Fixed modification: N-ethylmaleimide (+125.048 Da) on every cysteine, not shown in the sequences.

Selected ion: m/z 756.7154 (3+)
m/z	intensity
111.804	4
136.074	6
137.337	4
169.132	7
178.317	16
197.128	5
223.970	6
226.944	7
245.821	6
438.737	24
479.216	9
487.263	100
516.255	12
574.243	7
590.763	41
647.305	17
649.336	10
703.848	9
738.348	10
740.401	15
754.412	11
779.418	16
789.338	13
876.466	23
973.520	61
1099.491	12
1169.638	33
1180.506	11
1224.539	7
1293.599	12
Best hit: ASTQADSQPAAAPVPPPVVHDGR (prob. 90%)
Calculated monoisotopic mass: 2267.1295 Da; Intensity explained: 62%; Bonds covered: 6 of 22; Taxon: Rhodotorula toruloides; Observed mass: 2267.124 Da
Peak annotations: [(169.132, "int. PV-CO"), (197.128, "int. PV"), (438.737, "y(8)++"), (487.263, "y(9)++"), (574.243, "b(6)"), (740.401, "y(15)++"), (779.418, "y(7)"), (789.338, "b(8)"), (876.466, "y(8)"), (973.520, "y(9)"), (1099.491, "b(12)"), (1169.638, "y(11)")]

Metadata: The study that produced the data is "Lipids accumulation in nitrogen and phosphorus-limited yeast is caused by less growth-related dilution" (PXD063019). The study's record names Yarrowia lipolytica and Rhodotorula toruloides. Recorded for this sample: strain: IFO0880; material: cells; method: label-free data-dependent acquisition, Orbitrap Fusion Lumos. Protein digestion was performed with trypsin. Which fragmentation method? HCD.